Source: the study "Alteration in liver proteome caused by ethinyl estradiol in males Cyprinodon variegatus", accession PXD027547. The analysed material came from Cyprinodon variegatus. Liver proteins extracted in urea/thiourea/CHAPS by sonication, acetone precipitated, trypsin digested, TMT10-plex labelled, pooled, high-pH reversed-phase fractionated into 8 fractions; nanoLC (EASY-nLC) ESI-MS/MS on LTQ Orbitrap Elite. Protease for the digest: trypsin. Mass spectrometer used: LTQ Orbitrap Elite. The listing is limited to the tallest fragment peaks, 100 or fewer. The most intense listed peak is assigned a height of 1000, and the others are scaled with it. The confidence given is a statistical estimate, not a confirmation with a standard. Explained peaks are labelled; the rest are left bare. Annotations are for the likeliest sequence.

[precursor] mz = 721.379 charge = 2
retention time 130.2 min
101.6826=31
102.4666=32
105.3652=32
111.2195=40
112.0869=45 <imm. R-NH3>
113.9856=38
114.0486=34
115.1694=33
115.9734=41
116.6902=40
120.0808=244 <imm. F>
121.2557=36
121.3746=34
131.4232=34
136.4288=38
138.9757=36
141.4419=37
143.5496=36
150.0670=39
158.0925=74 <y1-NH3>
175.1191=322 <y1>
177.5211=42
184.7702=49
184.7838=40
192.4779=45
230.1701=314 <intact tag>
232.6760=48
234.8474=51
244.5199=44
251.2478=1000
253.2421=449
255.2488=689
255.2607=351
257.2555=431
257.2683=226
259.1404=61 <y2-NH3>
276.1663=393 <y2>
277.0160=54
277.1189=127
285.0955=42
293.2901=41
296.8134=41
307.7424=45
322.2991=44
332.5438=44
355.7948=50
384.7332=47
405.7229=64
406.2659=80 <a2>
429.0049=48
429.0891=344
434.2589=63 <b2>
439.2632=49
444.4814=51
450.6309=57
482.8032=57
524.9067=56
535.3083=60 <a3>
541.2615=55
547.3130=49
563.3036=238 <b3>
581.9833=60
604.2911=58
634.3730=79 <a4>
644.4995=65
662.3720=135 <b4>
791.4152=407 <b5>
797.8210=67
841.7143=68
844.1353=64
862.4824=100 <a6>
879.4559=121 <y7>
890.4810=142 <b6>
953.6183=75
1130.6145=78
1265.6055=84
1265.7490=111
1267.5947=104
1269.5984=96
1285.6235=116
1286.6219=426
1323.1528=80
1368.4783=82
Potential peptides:
* (tmt)-GFEVEVFETR [very high, 99%]
Modified residues: a TMT 6/10/11-plex tag on the N-terminus | Theoretical neutral mass: 1440.7452 Da | Matched intensity: 29% | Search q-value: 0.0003 | From protein: Kynurenine 3-monooxygenase (KMO, A0A3Q2CHD3) | Position in protein: 34-43